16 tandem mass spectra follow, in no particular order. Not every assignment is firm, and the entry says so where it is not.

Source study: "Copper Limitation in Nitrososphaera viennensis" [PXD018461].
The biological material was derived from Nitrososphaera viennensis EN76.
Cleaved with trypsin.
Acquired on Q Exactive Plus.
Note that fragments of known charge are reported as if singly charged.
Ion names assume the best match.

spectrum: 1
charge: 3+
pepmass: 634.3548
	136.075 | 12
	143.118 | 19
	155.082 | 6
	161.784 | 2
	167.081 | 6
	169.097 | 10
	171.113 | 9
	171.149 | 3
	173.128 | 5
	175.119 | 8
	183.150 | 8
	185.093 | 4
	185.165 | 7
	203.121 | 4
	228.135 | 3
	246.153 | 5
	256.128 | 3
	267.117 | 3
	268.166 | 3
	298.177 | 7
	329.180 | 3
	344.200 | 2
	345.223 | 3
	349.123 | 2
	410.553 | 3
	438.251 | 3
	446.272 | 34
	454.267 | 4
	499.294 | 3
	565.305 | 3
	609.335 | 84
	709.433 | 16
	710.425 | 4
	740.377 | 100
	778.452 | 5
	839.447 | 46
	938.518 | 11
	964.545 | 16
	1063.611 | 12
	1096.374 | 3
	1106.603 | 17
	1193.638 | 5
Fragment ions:
175.119,y1
246.153,y2
228.135,b2
499.294,b9(2+)
Leading candidate: LNPKLNGFITILEDSAR, 90%

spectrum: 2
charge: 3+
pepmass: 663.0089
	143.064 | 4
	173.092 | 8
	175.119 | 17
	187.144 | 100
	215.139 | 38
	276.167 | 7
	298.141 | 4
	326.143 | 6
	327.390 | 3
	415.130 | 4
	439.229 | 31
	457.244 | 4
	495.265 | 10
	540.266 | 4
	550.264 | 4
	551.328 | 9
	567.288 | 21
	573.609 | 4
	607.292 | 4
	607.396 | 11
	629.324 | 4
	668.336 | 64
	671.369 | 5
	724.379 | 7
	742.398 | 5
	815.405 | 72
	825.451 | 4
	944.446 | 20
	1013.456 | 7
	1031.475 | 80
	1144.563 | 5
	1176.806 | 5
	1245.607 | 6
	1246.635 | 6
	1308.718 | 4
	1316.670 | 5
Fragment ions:
175.119,y1
276.167,y2
439.229,y3
567.288,y4
668.336,y5
815.405,y6
944.446,y7
1031.475,y8
1144.563,y9
1245.607,y10
629.324,y17(3+)
215.139,b2
457.244,b5
671.369,b7
550.264,y4-NH3
825.451,b9-H2O
187.144,a2
173.092,internal AT
Leading candidate: TLGGQTIATLSEFTQYTR, 99%

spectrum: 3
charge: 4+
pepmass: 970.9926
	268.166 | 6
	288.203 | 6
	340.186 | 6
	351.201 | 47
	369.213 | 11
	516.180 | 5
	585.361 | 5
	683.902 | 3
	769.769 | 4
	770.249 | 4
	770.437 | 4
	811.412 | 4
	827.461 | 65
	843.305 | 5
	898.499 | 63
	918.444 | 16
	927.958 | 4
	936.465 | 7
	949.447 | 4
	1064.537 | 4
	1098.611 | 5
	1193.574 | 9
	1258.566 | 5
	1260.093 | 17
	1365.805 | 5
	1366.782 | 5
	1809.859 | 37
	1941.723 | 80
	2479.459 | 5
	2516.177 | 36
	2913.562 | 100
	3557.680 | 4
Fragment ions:
585.361,y5
770.437,y7
827.461,y8
898.499,y9
1098.611,y11
2516.177,b22
1809.859,b34-NH3(2+)
268.166,internal IPG
340.186,internal EIP
369.213,internal PGLT
Leading candidate: FFSAAKNPFFC(+57.02)C(+57.02)VISHTATSEIPGLTVAGANPELVK, 60%

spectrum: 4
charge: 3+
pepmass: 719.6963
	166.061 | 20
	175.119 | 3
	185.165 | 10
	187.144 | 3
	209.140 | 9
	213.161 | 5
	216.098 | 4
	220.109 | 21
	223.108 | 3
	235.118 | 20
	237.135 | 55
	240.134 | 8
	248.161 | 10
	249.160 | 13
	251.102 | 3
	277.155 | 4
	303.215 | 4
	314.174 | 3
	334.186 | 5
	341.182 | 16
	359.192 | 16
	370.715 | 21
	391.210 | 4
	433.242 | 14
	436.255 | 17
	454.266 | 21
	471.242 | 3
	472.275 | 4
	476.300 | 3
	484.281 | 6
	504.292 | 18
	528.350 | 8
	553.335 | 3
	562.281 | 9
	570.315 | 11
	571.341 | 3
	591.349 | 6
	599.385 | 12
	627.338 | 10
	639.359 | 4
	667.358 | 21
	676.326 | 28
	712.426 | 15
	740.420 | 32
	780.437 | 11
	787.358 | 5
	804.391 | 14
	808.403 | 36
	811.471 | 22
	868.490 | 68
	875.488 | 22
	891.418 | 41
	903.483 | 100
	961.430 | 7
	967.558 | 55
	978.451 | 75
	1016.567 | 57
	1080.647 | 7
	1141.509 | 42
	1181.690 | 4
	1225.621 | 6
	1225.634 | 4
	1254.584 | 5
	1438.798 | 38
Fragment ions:
248.161,y2
433.242,y4
562.281,y5
676.326,y6
804.391,y7
891.418,y8
978.451,y9
1141.509,y10
1254.584,y11
237.135,b2
334.186,b3
471.242,b4
570.315,b5
627.338,b6
314.174,b6(2+)
740.420,b7
370.715,b7(2+)
903.483,b8
1016.567,b9
787.358,y7-NH3
961.430,y9-NH3
209.140,a2
712.426,a7
875.488,a8
216.098,internal SQ
223.108,internal YS-CO
235.118,internal HP
249.160,internal IY-CO
251.102,internal YS
277.155,internal IY
391.210,internal PHVG
504.292,internal PHVGI
667.358,internal PHVGIY
Leading candidate: VHPHVGIYLYSSQNENATK, 99%

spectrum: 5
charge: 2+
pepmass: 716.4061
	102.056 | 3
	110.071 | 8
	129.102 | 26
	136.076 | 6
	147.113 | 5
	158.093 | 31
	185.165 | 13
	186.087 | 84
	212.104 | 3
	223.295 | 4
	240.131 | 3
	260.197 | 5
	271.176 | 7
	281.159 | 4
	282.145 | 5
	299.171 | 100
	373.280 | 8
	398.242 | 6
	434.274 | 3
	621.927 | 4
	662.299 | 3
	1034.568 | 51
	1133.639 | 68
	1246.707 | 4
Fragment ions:
147.113,y1
260.197,y2
373.280,y3
1034.568,y10
1133.639,y11
186.087,b2
299.171,b3
398.242,b4
129.102,y1-H2O
281.159,b3-H2O
282.145,b3-NH3
158.093,a2
271.176,a3
102.056,E immonium
Leading candidate: NAIVSTETSGVILK, 90%

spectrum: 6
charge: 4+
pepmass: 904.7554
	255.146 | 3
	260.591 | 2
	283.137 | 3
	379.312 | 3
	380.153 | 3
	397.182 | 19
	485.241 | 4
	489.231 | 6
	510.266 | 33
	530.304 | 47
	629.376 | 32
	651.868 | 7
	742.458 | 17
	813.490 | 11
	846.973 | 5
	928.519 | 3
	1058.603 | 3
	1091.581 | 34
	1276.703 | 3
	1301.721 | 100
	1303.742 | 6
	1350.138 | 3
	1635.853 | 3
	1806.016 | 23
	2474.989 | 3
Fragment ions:
530.304,y5
629.376,y6
742.458,y7
813.490,y8
928.519,y9
1091.581,y10
1301.721,y12
1276.703,b12
846.973,b16(2+)
1806.016,b17
397.182,internal PGGAN
489.231,internal PIYD
510.266,internal PGGANL
Leading candidate: ALIHALEKEGVDIVFGLPGGANLPIYDALVGANLR, 90%

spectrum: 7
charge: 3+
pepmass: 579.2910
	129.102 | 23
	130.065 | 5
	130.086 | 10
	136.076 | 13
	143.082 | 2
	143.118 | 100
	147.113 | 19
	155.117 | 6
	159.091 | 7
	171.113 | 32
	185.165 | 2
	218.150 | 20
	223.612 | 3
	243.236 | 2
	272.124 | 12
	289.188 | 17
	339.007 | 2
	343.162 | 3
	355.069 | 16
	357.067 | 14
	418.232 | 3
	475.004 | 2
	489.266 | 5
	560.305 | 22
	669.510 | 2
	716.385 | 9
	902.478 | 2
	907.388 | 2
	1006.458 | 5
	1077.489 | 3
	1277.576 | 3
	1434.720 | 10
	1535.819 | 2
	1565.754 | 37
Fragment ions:
147.113,y1
218.150,y2
289.188,y3
418.232,y4
489.266,y5
560.305,y6
902.478,y9
1434.720,y13
1565.754,y14
171.113,b2
1077.489,b9
129.102,y1-H2O
130.086,y1-NH3
143.118,a2
143.082,internal AA
272.124,internal AAE
343.162,internal AAEA
159.091,W immonium
Leading candidate: AVMNDRFWGVAAEAAK, 99%

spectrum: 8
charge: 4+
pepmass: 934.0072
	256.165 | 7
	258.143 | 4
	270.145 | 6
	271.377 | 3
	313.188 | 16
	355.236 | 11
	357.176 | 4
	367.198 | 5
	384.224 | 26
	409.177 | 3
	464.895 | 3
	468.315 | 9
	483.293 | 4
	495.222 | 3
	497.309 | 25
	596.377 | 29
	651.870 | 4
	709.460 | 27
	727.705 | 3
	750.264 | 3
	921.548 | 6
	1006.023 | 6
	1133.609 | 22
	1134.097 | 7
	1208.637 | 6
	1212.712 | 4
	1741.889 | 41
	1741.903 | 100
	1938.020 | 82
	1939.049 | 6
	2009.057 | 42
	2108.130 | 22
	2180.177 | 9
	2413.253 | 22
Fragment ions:
921.548,y8
1212.712,y10
1741.889,y15
1938.020,y17
2009.057,y18
2108.130,y19
1133.609,y21(2+)
2413.253,y22
313.188,b3
384.224,b4
497.309,b5
596.377,b6
709.460,b7
367.198,b4-NH3
256.165,internal AAI
258.143,internal SAV
270.145,internal PAT
355.236,internal AAIV
357.176,internal IGAD
Leading candidate: IQAAIVIGADPATVFSAVAPVPEGMDKYLFSGITRK, 90%

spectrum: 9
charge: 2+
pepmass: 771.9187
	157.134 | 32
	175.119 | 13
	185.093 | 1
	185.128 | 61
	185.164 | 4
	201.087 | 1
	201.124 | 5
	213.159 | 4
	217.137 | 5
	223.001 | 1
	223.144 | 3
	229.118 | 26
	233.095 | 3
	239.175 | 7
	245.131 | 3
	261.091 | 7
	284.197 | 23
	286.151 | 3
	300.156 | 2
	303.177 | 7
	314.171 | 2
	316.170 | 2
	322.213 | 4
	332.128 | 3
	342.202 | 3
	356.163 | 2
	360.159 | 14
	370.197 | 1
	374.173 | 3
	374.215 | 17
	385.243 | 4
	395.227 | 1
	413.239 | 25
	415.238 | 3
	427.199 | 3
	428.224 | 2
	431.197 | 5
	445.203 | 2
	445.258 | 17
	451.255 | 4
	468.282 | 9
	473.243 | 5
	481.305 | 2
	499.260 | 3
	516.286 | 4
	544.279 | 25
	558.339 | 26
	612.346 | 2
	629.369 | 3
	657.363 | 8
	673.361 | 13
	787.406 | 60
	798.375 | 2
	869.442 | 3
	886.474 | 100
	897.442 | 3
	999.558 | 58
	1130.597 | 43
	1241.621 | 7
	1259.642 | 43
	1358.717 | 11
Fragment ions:
175.119,y1
303.177,y2
374.215,y3
558.339,y5
673.361,y6
787.406,y7
886.474,y8
999.558,y9
1130.597,y10
1259.642,y11
1358.717,y12
185.128,b2
284.197,b3
413.239,b4
544.279,b5
657.363,b6
286.151,y2-NH3
428.224,y4-NH3
869.442,y8-NH3
1241.621,y11-H2O
395.227,b4-H2O
157.134,a2
385.243,a4
516.286,a5
629.369,a6
185.164,internal LV-CO
201.124,internal VE-CO
213.159,internal LV
217.137,internal MI-CO
229.118,internal VE
233.095,internal EM-CO
245.131,internal MI
261.091,internal EM
300.156,internal DLA
342.202,internal LVE
356.163,internal EMI-H2O
360.159,internal VEM
374.173,internal EMI
473.243,internal LVEM
Leading candidate: ALVEMIVNDLAAQR, 99%

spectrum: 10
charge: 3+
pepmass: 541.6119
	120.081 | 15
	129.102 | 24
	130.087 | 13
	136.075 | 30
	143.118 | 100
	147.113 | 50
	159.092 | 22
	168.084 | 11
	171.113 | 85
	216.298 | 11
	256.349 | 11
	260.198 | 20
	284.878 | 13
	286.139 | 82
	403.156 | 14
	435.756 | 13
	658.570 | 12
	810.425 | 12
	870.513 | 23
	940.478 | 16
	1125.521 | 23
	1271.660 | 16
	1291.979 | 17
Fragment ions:
147.113,y1
260.198,y2
129.102,y1-H2O
130.087,y1-NH3
120.081,F immonium
Leading candidate: KVQDAIFAC(+57.02)QDSLK, 60%

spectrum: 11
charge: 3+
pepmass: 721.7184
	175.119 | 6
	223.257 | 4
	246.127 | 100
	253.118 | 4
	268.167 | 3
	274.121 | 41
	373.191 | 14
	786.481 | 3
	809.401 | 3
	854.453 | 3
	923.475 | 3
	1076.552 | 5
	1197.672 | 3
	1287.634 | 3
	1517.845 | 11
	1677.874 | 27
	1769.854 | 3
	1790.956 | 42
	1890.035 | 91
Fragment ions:
175.119,y1
786.481,y7
1517.845,y13
1677.874,y14
1790.956,y15
1890.035,y16
274.121,b2
373.191,b3
246.127,a2
Leading candidate: C(+57.02)IVIC(+57.02)PSLRYDGTNLLLR, 90%

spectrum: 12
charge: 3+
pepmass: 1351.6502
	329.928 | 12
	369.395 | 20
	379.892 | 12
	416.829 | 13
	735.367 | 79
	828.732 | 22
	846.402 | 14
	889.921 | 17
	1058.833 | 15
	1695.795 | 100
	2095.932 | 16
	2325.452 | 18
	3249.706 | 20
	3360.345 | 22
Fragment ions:
735.367,y6
1695.795,b14
846.402,y7-H2O
889.921,b15-H2O(2+)
Leading candidate: AVQNAIFQEFRDFETVAFLMPNGDVYSVEPSEFQK, 60%

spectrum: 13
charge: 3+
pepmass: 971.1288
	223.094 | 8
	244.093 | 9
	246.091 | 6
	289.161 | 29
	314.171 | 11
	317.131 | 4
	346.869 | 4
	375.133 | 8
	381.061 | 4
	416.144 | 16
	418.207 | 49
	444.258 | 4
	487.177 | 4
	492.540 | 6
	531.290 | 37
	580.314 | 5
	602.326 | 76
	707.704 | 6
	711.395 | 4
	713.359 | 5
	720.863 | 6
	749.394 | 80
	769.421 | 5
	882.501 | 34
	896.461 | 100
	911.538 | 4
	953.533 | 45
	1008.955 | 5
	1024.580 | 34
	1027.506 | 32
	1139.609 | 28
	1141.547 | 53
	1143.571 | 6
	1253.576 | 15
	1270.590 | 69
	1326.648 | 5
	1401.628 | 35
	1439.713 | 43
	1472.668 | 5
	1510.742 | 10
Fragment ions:
289.161,y2
418.207,y3
531.290,y4
602.326,y5
749.394,y6
896.461,y7
1027.506,y8
1141.547,y9
1270.590,y10
1401.628,y11
1472.668,y12
314.171,b3
769.421,b7
882.501,b8
953.533,b9
1024.580,b10
1139.609,b11
1439.713,b15
1510.742,b16
244.093,internal EN
246.091,internal NM
375.133,internal MEN
Leading candidate: IAEIGRELAADGGADAMENMFFAIENR, 99%

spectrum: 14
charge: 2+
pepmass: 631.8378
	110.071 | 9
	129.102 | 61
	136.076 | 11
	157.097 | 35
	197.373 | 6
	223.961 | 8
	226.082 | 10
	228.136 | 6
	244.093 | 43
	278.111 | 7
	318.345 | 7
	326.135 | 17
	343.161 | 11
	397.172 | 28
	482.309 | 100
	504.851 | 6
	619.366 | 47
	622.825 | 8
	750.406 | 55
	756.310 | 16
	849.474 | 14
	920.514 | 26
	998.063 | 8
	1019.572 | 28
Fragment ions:
482.309,y4
619.366,y5
750.406,y6
849.474,y7
920.514,y8
1019.572,y9
244.093,b2
343.161,b3
226.082,b2-H2O
326.135,b3-NH3
397.172,b4-NH3
622.825,p-H2O(2+)
110.071,H immonium
Leading candidate: QDVAVMHPLPR, 99%

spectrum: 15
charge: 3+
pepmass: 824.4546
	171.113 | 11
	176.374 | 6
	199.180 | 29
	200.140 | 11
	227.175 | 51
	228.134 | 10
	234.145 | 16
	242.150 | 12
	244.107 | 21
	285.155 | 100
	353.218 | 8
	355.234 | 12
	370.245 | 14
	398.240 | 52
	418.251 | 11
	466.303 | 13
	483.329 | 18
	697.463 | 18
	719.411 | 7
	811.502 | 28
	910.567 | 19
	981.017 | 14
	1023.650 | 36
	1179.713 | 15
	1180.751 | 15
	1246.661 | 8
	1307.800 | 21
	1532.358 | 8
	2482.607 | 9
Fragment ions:
234.145,y2
719.411,y6
1246.661,y11
981.017,y19(2+)
171.113,b2
285.155,b3
398.240,b4
370.245,a4
242.150,internal LGA
355.234,internal LLGA
Leading candidate: GINLLGATQGTKAGLEEVISWVSK, 90%

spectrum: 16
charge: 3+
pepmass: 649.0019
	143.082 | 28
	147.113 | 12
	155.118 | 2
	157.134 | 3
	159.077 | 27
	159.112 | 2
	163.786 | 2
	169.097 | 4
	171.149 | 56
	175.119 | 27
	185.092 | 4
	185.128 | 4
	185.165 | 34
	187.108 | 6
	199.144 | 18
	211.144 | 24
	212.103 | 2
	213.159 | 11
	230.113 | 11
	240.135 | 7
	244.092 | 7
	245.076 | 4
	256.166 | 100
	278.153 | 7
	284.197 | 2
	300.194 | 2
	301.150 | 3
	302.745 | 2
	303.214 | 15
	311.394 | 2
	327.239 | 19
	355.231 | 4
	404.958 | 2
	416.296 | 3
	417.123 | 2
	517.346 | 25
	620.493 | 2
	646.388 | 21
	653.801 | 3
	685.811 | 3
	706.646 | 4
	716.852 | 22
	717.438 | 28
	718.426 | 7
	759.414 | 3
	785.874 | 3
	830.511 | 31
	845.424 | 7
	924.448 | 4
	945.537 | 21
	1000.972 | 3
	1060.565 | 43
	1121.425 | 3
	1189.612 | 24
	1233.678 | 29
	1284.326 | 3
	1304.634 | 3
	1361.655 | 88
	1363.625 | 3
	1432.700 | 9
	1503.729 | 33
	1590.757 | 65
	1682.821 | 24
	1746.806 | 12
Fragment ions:
175.119,y1
303.214,y2
416.296,y3
517.346,y4
646.388,y5
830.511,y7
945.537,y8
1060.565,y9
1189.612,y10
1304.634,y11
1361.655,y12
1432.700,y13
716.852,y13(2+)
1503.729,y14
1590.757,y15
845.424,y16(2+)
143.082,b2
256.166,b3
355.231,b4
327.239,a4
157.134,internal AL-CO
159.077,internal SA
159.112,internal VS-CO
169.097,internal VS-H2O
185.128,internal AL
185.165,internal LV-CO
187.108,internal VS
212.103,internal SAA-H2O
213.159,internal LV
230.113,internal SAA
244.092,internal AGD
245.076,internal DE
284.197,internal ALV
300.194,internal LVS
417.123,internal GDED
Leading candidate: AALVSAAGDEDDLAETIKR, 99%